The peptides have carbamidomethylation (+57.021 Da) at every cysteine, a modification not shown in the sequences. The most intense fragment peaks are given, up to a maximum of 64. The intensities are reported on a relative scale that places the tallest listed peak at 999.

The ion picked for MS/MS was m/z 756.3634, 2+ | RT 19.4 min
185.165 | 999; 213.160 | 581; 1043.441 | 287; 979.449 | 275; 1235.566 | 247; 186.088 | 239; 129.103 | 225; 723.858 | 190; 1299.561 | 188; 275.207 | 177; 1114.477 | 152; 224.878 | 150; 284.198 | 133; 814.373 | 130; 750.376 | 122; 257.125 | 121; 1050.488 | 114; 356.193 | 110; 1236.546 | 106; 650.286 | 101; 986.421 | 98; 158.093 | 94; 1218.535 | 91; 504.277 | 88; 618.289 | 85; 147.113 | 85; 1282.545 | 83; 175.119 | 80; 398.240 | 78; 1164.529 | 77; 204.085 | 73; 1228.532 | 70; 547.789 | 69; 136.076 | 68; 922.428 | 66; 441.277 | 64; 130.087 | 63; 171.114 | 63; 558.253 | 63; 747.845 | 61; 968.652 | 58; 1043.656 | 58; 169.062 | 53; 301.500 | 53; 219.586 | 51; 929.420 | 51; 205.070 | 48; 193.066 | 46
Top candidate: IVANAGGDYM[Oxidation]GGDKK
Posterior probability: 99%
PTMs: oxidation on M10
Matched intensity: 81%
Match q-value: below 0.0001
Observed mass: 1510.712 Da
Residues whose order the peaks leave open: I1-V2, Y9-M10, G11-D13
Peak annotations:
- 185.165: a2
- 213.160: b2
- 1043.441: y10
- 979.449: y10-CH4SO
- 1235.566: y13-CH4SO
- 186.088: int AN
- 129.103: y1-H2O
- 1299.561: y13
- 275.207: y2
- 1114.477: y11
- 284.198: b3
- 814.373: y7
- 750.376: y7-CH4SO
- 257.125: int ANA
- 1050.488: y11-CH4SO
- 356.193: int VANA
- 650.286: y13^2
- 986.421: y9
- 158.093: int AN-CO
- 504.277: y5
- 618.289: y13-CH4SO^2
- 147.113: y1
- 1282.545: y13-NH3
- 398.240: b4
- 1164.529: y12-CH4SO
- 1228.532: y12
- 136.076: Imm-Y
- 922.428: y9-CH4SO
- 130.087: y1-NH3
- 171.114: int VA
- 747.845: prec-NH3^2
- 929.420: y8

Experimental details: The sample was prepared from Streptomyces peucetius subsp. caesius. Digest: trypsin. The mass spectrometer used was Q Exactive HF, with HCD as the fragmentation method.